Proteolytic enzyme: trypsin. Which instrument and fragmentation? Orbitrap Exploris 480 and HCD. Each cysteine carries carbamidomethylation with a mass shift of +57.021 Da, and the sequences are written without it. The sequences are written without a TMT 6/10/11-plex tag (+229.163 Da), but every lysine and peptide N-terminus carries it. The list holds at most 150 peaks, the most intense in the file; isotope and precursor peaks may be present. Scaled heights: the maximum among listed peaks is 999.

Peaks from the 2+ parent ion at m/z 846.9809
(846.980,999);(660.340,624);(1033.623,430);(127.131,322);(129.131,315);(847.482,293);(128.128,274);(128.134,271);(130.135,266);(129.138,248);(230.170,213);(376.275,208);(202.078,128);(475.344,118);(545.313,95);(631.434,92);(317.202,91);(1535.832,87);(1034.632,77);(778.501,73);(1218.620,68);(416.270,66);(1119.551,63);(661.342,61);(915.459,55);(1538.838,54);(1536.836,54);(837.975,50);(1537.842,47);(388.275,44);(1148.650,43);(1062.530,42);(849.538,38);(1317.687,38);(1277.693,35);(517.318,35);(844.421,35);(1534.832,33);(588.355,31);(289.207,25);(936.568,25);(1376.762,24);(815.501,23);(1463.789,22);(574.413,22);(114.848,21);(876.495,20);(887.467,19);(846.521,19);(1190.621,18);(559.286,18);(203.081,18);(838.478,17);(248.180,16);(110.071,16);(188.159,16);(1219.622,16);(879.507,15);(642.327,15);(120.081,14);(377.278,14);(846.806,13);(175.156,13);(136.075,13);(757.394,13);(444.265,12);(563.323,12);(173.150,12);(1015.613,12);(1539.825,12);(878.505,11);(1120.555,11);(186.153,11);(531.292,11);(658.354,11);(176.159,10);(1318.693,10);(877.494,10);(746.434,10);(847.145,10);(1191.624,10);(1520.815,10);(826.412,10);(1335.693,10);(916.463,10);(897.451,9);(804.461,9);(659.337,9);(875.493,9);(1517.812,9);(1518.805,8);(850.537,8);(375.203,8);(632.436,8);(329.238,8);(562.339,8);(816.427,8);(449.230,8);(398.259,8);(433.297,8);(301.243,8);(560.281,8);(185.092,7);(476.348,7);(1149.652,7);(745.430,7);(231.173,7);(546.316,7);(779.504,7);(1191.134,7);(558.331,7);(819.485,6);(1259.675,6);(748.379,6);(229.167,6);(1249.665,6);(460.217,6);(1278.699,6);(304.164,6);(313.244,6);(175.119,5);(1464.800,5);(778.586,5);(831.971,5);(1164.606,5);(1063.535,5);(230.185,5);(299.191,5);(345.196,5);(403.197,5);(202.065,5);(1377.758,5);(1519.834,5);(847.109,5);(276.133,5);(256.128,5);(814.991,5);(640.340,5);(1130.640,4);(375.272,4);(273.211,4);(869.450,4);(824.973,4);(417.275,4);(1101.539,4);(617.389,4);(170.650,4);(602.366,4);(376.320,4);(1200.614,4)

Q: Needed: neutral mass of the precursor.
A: It is 1691.947 Da, since (m/z − 1.00728) × 2 gives that value.

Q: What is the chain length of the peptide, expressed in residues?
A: 12 residues in total.

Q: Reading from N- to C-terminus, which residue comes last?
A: Lysine (K).

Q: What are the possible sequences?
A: SVEDPSAFGVVK
Reliability: 0.99
Next best: none close

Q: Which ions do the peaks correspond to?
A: 846.980 is p++ | 660.340 is b4+ | 1033.623 is y8+ | 127.131 is reporter | 129.131 is reporter | 847.482 is p++ isotope | 128.128 is reporter | 128.134 is reporter | 130.135 is reporter | 129.138 is reporter | 230.170 is whole tag | 376.275 is y1+ | 475.344 is y2+ | 545.313 is b3+ | 631.434 is y4+ | 317.202 is b1+ | 1034.632 is y8+ isotope | 778.501 is y5+ | 1218.620 is b10+ | 416.270 is b2+ | 1119.551 is b9+ | 661.342 is b4+ isotope | 915.459 is b7+ | 837.975 is p-H2O++ | 388.275 is a2+ | 1148.650 is y9+ | 1062.530 is b8+ | 849.538 is y6+ | 1317.687 is b11+ | 1277.693 is y10+ | 517.318 is y8++ | 844.421 is b6+ | 289.207 is a1+ | 936.568 is y7+ | 1376.762 is y11+ | 574.413 is y3+ | 887.467 is a7+ | 1190.621 is a10+ | 559.286 is internal-PSAFGV | 838.478 is p-H2O++ isotope | 1219.622 is b10+ isotope | 642.327 is b4-H2O+ | 120.081 is Imm-F | 377.278 is y1+ isotope | 757.394 is b5+ | 1015.613 is y8-H2O+ | 1120.555 is b9+ isotope | 1318.693 is b11+ isotope | 1191.624 is a10+ isotope | 826.412 is b6-H2O+ | 916.463 is b7+ isotope | 897.451 is b7-H2O+ | 850.537 is y6+ isotope | 375.203 is internal-AFGV | 632.436 is y4+ isotope | 816.427 is a6+ | 398.259 is b2-H2O+ | 185.092 is internal-PS | 476.348 is y2+ isotope | 1149.652 is y9+ isotope | 231.173 is whole tag isotope | 546.316 is b3+ isotope | 779.504 is y5+ isotope | 1259.675 is y10-H2O+ | 460.217 is internal-PSAFG | 1278.699 is y10+ isotope | 304.164 is internal-FGV | 1063.535 is b8+ isotope | 403.197 is internal-PSAF | 1377.758 is y11+ isotope | 276.133 is internal-AFG | 256.128 is internal-PSA | 1130.640 is y9-H2O+ | 417.275 is b2+ isotope | 1101.539 is b9-H2O+ | 1200.614 is b10-H2O+

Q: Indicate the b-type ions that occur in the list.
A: b1, b2, b3, b4, b5, b6, b7, b8, b9, b10 and b11.

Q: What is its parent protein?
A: Nucleotidyltransferase (EU348_19880, A0A411DSG1, Chryseobacterium indologenes), residues 131 to 142; the same sequence is also encoded elsewhere (other genes: 5).